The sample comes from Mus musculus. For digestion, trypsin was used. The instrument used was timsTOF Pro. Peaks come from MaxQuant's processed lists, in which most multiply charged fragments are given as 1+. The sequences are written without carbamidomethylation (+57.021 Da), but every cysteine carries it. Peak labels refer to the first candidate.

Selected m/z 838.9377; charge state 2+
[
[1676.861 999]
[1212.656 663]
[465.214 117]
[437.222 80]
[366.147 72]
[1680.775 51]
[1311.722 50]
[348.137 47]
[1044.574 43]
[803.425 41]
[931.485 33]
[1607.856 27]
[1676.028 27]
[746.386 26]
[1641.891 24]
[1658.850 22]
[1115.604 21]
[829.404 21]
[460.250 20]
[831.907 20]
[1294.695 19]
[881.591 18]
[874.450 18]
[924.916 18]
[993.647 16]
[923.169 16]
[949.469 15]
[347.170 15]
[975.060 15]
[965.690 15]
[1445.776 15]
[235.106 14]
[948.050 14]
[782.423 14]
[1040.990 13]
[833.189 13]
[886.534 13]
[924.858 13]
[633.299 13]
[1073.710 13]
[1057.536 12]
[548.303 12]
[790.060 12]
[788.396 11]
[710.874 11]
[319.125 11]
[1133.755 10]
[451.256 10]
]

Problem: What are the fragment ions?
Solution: 347.17 (y3) | 460.25 (y4) | 803.43 (y6) | 931.49 (y7) | 1044.57 (y8) | 1115.60 (y9) | 1212.66 (y10) | 1311.72 (y11) | 235.11 (b2) | 366.15 (b3) | 465.21 (b4) | 633.30 (b6) | 746.39 (b7) | 874.45 (b8) | 1294.70 (y11-NH3) | 348.14 (b3-H2O) | 437.22 (a4) | 1676.86 (parent)

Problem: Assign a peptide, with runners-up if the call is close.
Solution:
#1 FSMVPALQK(+86.04)ELDGR (confidence 0.90)

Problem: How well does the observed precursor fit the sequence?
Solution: Theoretical m/z 838.9374; mass error +0.3 ppm.

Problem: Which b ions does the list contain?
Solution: b2, b3, b4, b6, b7 and b8.

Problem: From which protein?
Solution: Isochorismatase domain-containing protein 2A (Isoc2a, P85094), residues 85 to 98.

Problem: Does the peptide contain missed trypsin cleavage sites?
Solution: No.